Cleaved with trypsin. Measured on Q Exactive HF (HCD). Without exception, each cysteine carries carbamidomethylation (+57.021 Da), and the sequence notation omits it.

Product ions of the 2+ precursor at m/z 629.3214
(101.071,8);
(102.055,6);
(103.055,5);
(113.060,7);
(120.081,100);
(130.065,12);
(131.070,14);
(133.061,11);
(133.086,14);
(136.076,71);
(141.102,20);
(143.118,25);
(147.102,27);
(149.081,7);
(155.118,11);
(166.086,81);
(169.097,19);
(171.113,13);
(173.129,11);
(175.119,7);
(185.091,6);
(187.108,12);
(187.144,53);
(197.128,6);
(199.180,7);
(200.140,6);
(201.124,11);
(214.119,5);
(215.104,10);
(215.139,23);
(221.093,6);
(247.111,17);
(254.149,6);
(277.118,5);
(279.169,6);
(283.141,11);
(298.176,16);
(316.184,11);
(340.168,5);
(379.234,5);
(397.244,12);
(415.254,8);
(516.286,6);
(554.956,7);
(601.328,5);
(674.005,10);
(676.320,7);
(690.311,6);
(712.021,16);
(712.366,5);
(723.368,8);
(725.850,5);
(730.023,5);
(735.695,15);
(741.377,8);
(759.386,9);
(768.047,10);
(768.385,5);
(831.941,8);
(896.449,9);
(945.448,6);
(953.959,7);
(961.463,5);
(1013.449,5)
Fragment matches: 120.081 = imm(F) | 136.076 = imm(Y) | 143.118 = internal-VA-CO | 166.086 = y1 | 171.113 = internal-VA | 173.129 = internal-TV-CO | 187.144 = a2 | 197.128 = b2-H2O | 201.124 = internal-TV | 215.139 = b2 | 221.093 = internal-YG | 279.169 = y2 | 298.176 = b3-H2O | 316.184 = b3 | 397.244 = b4-H2O | 415.254 = b4 | 601.328 = b6 | 741.377 = b8-H2O | 759.386 = b8 | 961.463 = b10-H2O
Assignment: TLTVADSAYGIF
Posterior probability: 0.99
Other candidates: none in contention
PTMs: none; Elemental formula: C58H88N12O19; Explained intensity: 54%; Termini: one end was not made by the enzyme